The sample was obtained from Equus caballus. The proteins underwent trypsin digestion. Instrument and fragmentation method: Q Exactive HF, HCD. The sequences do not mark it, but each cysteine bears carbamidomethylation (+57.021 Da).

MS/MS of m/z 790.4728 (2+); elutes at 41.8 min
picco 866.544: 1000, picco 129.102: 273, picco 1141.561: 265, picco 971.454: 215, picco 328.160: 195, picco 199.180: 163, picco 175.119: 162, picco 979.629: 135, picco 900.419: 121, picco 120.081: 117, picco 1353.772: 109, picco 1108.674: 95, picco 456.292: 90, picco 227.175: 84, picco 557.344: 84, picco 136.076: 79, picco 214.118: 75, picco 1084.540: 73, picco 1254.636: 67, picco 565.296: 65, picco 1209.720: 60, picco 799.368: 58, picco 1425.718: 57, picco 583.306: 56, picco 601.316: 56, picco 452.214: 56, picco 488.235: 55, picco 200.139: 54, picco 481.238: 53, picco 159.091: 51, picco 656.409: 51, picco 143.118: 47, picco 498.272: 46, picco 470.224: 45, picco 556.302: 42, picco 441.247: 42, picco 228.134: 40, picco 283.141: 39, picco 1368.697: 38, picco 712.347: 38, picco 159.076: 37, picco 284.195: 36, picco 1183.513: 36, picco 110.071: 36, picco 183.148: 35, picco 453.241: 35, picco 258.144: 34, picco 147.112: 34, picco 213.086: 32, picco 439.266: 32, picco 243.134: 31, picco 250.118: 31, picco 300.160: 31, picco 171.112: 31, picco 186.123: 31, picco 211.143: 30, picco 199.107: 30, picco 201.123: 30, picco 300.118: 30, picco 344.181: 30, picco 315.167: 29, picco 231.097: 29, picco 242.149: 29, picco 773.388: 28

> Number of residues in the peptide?
Number of residues: 15.

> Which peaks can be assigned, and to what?
175.12 (y1 +R); 456.29 (y4 +PAL); 557.34 (y5 +T); 656.41 (y6 +V); 866.54 (y8 +PI); 979.63 (y9 +L); 1108.67 (y10 +E); 1209.72 (y11 +T); 1353.77 (y13 +GS); 227.18 (b2 +LL); 284.20 (b3 +G); 601.32 (b6 +STE); 439.27 (y4-NH3); 583.31 (b6-H2O); 199.18 (a2); 143.12 (internal LG-CO); 171.11 (internal LG); 183.15 (internal LP-CO); 199.11 (internal TP); 201.12 (internal VT); 211.14 (internal LP); 213.09 (internal TE-H2O); 231.10 (internal TE); 243.13 (internal EL); 258.14 (internal LGS); 344.18 (internal TEL)

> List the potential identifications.
1) LLGSTELPIVTPALR: confident, 99%

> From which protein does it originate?
Importin subunit alpha (A0A3Q2H8G1), residues 311 to 325; the same sequence is also encoded elsewhere (other genes: 4).

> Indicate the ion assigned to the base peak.
The ion y8 accounts for m/z 866.544: the last 8 residues (PIVTPALR), charge 1+.

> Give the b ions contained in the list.
b2, b3 and b6.